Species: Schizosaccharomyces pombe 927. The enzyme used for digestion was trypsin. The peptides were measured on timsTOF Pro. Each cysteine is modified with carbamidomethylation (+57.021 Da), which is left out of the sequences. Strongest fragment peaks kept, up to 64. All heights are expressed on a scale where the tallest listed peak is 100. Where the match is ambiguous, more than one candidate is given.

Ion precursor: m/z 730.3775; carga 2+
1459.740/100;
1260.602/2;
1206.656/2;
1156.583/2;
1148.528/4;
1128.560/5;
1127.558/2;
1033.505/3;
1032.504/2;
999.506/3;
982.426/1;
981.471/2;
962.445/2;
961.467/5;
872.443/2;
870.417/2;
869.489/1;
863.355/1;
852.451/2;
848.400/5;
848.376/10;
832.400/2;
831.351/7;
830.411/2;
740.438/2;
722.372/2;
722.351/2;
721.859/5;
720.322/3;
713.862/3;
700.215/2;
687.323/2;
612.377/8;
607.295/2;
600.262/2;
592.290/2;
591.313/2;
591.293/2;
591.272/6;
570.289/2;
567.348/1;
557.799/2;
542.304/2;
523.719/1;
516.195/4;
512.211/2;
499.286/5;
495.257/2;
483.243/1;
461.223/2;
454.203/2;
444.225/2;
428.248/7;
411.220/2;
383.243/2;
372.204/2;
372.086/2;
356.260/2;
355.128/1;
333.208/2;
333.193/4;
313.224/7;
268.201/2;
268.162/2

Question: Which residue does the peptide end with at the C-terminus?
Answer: Residue: lysine (K).

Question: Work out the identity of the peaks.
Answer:
- 333.193: y_2
- 591.272: y_4
- 720.322: y_5
- 848.376: y_6
- 961.467: y_7
- 1032.504: y_8
- 1260.602: y_10
- 313.224: b_3
- 428.248: b_4
- 499.286: b_5
- 612.377: b_6
- 740.438: b_7
- 869.489: b_8
- 1127.558: b_10
- 444.225: y_3-H2O
- 831.351: y_6-NH3
- 411.220: b_4-NH3
- 852.451: b_8-NH3
- 981.471: b_9-NH3
- 721.859: p-NH3++
- 1459.740: p
- 516.195: internal-QEEE

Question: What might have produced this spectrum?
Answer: KAIDAIQEEEWK 0.99

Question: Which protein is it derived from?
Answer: MICOS complex subunit mic19 (mic19, P87150), residues 61 to 72.

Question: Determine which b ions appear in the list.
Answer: b3, b4, b5, b6, b7, b8 and b10.